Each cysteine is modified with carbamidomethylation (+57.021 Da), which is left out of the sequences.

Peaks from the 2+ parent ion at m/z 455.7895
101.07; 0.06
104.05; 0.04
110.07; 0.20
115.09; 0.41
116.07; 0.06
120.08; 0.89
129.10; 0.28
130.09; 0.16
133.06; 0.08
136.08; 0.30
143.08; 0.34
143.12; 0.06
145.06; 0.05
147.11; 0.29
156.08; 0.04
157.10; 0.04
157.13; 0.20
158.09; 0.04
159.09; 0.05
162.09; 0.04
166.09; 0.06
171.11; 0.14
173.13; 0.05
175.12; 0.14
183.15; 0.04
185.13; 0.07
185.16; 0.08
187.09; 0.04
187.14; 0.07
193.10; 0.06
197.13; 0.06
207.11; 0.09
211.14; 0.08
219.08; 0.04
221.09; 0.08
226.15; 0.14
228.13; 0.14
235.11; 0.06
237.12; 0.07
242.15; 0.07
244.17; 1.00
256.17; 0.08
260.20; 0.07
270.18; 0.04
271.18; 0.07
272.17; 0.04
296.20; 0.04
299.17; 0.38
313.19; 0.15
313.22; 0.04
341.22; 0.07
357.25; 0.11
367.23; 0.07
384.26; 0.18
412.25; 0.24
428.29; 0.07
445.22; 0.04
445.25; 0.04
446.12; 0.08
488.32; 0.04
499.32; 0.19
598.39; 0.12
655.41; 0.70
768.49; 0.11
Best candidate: LK[Acetyl]QAALPK (prob. 0.65); alternatively [Acetyl]-LKQAALPK (prob. 0.30)
Same sequence; the site is what is uncertain.
Precursor neutral mass: 909.564 Da
Peaks accounted for under the best match:
101.07,Q immonium
129.10,y1-H2O
130.09,y1-NH3
143.12,K(ac) immonium
147.11,y1
226.15,y2-H2O
242.15,b4++
244.17,y2
256.17,internal AAL
357.25,y3
384.26,a3
412.25,b3
428.29,y4
499.32,y5

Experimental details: Taxon: Oryza sativa. Recorded for this sample: strain: Zhonghua 11 (japonica); material: seedlings; extract: anti-FLAG immunoprecipitation, in-gel trypsin digest. Acquisition instrument: LTQ Orbitrap Velos.